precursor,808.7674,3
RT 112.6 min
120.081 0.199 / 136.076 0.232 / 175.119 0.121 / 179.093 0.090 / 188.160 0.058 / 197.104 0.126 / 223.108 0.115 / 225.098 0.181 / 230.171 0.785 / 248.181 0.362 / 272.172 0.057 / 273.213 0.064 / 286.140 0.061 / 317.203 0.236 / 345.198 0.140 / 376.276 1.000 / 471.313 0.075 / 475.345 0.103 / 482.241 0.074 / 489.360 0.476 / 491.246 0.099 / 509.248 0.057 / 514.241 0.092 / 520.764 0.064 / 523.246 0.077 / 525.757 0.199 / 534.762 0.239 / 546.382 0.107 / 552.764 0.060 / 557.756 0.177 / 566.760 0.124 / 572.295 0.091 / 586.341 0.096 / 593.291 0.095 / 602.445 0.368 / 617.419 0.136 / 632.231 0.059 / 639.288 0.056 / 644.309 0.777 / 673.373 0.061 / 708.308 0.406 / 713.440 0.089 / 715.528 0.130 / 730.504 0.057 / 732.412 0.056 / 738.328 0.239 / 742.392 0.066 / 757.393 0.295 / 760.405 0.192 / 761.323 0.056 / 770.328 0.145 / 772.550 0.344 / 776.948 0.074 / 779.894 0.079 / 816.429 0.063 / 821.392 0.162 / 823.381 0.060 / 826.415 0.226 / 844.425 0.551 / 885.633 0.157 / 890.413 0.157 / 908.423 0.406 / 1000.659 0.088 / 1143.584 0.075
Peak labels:
* 136.076 = immonium Y
* 197.104 = internal SH-CO
* 225.098 = internal SH
* 230.171 = intact tag
* 286.140 = internal DLG
* 317.203 = a1
* 345.198 = b1
* 376.276 = y1
* 489.360 = y2
* 514.241 = b7-H2O 2+
* 523.246 = b7 2+
* 557.756 = b8-H2O 2+
* 566.760 = b8 2+
* 602.445 = y3
* 639.288 = b9-H2O 2+
* 644.309 = b4-CH4SO
* 708.308 = b4
* 715.528 = y4
* 757.393 = b5-CH4SO
* 761.323 = b11-H2O 2+
* 770.328 = b11 2+
* 772.550 = y5
* 821.392 = b5
* 844.425 = b6-CH4SO
* 885.633 = y6
* 890.413 = b6-H2O
* 908.423 = b6
* 1000.659 = y7
Top hit: (tmt)-DM(ox)TDISHSYEDLGLLLK(tmt)
Confidence: 0.99
Calculated monoisotopic mass: 2423.2660 Da; Mass error: +5.9 ppm; Intensity explained: 66%; Backbone bonds with an ion: 13 of 16; Measured neutral mass: 2423.280 Da; Order taken from the database: M2-D4, Y9-E10
Likely interfering peptide: (tmt)-ALGDSSPSQAMQEYIAAVK(tmt), 3+, precursor 808.77. Ions: b3 471.313, y2 475.345, y3 546.382, b4 586.341, y4 617.419, b5 673.373, y5 730.504, b6 760.405, b10 1143.584

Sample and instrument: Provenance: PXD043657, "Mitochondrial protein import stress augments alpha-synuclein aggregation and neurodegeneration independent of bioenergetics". Species: Mus musculus. Sample details: material: spinal cord, Triton X-100 insoluble fraction; extract: 0.5% Triton X-100 insoluble fraction. Proteolytic enzyme: trypsin. Acquisition instrument: Orbitrap Fusion Lumos.